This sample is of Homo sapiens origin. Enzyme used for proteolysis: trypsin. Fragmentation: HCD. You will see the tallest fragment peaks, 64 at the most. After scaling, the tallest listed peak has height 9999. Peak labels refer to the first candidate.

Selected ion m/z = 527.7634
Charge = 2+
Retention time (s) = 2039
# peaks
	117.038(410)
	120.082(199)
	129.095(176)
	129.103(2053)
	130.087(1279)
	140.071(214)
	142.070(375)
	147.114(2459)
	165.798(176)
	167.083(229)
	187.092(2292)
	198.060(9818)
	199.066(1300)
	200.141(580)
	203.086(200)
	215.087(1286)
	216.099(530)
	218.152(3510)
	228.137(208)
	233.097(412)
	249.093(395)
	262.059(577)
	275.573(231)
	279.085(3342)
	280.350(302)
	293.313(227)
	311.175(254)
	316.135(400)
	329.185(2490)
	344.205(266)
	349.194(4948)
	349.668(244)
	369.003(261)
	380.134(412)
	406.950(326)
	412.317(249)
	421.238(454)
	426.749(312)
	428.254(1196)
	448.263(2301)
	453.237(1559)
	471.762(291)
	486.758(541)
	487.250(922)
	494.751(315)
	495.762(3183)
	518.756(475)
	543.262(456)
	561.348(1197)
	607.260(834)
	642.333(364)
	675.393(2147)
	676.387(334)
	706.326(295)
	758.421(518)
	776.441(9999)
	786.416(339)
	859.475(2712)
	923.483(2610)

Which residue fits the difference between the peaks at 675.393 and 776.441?
The step is 101.048; threonine (T) has residue mass 101.048 and matches it.

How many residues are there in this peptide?
Peptide length = 9 residues.

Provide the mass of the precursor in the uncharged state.
The value is 1053.512 Da, the product of (m/z − 1.00728) and 2.

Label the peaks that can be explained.
- 147.11: y1 +K
- 218.15: y2 +A
- 349.19: y3 +M
- 448.26: y4 +V
- 561.35: y5 +L
- 675.39: y6 +N
- 776.44: y7 +T
- 923.48: y8 +M(+15.99)
- 279.09: b2 +MM(+15.99)
- 380.13: b3 +T
- 607.26: b5 +NL
- 706.33: b6 +V
- 129.10: y1-H2O
- 130.09: y1-NH3
- 200.14: y2-H2O
- 859.48: y8-CH4SO
- 453.24: y8-H2O++
- 215.09: b2-CH4SO
- 316.14: b3-CH4SO
- 543.26: b5-CH4SO
- 642.33: b6-CH4SO
- 495.76: precursor-CH4SO++
- 518.76: precursor-H2O++
- 203.09: int MA
- 216.10: int TN
- 228.14: int NL
- 249.09: int M(+15.99)T
- 311.18: int TNL-H2O
- 329.19: int TNL
- 344.21: int LVM
- 428.25: int TNLV

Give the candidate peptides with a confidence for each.
MM(+15.99)TNLVMAK 0.95; else M(+15.99)MTNLVMAK 0.05